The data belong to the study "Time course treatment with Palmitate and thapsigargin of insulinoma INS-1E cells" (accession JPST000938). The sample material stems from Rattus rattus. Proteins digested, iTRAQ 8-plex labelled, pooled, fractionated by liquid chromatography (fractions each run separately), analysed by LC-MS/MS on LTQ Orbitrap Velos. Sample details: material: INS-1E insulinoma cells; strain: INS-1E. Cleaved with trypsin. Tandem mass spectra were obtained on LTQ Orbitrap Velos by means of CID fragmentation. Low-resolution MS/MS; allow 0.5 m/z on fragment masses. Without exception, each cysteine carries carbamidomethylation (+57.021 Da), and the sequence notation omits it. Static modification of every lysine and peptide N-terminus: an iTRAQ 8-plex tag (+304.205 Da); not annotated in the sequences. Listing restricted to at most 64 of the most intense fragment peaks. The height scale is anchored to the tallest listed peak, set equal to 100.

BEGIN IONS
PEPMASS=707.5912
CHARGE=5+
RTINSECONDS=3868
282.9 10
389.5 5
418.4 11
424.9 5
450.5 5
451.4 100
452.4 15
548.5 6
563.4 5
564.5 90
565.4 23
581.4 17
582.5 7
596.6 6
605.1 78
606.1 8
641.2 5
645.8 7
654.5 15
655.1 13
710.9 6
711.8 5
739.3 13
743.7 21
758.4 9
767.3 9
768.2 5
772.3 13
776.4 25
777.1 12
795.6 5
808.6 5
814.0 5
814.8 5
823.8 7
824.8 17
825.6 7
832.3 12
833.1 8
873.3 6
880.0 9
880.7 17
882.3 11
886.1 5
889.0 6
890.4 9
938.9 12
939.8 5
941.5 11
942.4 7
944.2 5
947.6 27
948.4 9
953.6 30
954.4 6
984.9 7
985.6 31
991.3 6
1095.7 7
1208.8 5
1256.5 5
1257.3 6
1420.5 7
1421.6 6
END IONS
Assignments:
451.4: y(1) +K
564.5: y(2) +I
282.9: y(2)²⁺
641.2: y(9)²⁺
758.4: y(11)²⁺ +SF
944.2: y(14)²⁺ +QDE
776.4: y(18)³⁺
890.4: y(21)³⁺ +DNL
985.6: y(24)³⁺ +LTA
418.4: b(1) +I
581.4: b(2) +Y
795.6: b(4) +LT
1095.7: b(7) +ADN
1208.8: b(8) +L
605.1: b(8)²⁺
654.5: b(9)²⁺ +V
824.8: b(12)²⁺ +LNL
1256.5: b(19)²⁺
563.4: b(2)-H2O
880.0: y(13)²⁺ or b(13)-H2O²⁺
953.6: a(6) or b(23)³⁺
452.4: y(1)+i
565.4: y(2)+i
582.5: b(2)+i
Shortlist:
#1 IYLTADNLVLNLQDESFTRGSDSLIK, very high
Mods: only the fixed ones | Molecular formula: C143[13C]14H257N39[15N]2O50 | Backbone bonds with an ion: 13 of 25 | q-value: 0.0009 | Precursor neutral mass: 3532.920 Da